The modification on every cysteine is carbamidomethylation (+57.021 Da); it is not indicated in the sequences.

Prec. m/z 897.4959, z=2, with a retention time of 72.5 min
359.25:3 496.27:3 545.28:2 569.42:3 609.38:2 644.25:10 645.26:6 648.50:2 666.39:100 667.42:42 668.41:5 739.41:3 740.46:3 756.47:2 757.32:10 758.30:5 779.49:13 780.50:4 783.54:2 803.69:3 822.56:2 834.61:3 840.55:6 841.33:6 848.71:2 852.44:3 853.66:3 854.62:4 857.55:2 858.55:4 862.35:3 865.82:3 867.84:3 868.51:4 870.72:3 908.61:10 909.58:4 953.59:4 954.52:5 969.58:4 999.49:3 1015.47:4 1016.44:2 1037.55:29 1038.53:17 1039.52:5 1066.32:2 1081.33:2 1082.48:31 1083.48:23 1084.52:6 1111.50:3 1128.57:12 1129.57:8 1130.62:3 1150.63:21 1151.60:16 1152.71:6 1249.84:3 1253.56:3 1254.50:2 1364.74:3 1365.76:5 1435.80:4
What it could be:
#1 GMQLDVIET(+27.99)LPPIIAR (confidence 90%)
Modified residues: formylation on T9; Chemical formula: C80H136N20O24S; Calculated mass: 1792.9757 Da; Mass error: +0.9 ppm; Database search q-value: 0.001; Observed mass: 1792.977 Da
Matched peaks: 359.25 = y3; 545.28 = b5; 569.42 = y5; 644.25 = b6; 645.26 = b6 M+1; 666.39 = y6; 667.42 = y6 M+1; 740.46 = b7-NH3; 757.32 = b7; 758.30 = b7 M+1; 779.49 = y7; 780.50 = y7 M+1; 908.61 = y8; 909.58 = y8 M+1; 1015.47 = b9; 1016.44 = b9 M+1; 1037.55 = y9; 1038.53 = y9 M+1; 1111.50 = b10-NH3; 1128.57 = b10; 1129.57 = b10 M+1; 1150.63 = y10; 1151.60 = y10 M+1; 1249.84 = y11; 1364.74 = y12; 1435.80 = b13

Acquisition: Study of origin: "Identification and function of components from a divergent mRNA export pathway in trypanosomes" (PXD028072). The sample analysed here came from Trypanosoma cruzi Dm28c. Sample details: strain: Dm28c; treatment: pull-down bait TcSub2. Digested with trypsin. Acquisition was done on LTQ Orbitrap XL ETD. Low-resolution MS/MS; allow 0.5 m/z on fragment masses.